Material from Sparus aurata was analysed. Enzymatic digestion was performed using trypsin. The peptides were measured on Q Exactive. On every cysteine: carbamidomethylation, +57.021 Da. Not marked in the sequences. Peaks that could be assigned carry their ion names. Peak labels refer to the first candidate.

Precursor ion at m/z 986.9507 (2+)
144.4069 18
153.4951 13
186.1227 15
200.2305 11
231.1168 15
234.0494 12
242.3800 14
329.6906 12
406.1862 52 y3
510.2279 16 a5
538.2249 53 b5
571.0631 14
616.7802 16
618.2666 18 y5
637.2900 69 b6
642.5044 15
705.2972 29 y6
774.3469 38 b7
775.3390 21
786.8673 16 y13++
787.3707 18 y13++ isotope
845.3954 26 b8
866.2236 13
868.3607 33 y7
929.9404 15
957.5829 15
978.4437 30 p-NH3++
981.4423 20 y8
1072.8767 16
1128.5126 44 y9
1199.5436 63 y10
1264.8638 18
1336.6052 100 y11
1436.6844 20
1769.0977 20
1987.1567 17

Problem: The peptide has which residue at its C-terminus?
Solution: Arginine, symbol R.

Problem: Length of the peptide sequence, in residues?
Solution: It contains 17 residues.

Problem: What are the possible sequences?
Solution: {"N[Deamidated]GVEHVHAFIYSPDACR": 0.95}

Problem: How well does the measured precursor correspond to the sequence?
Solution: A theoretical m/z of 986.9521 puts the error at -1.5 ppm.

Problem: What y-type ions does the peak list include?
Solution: y3, y5, y6, y7, y8, y9, y10, y11 and y13.

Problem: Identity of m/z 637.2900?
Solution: m/z 637.2900, ion b6, the first 6 residues (NGVEHV), charge 1+.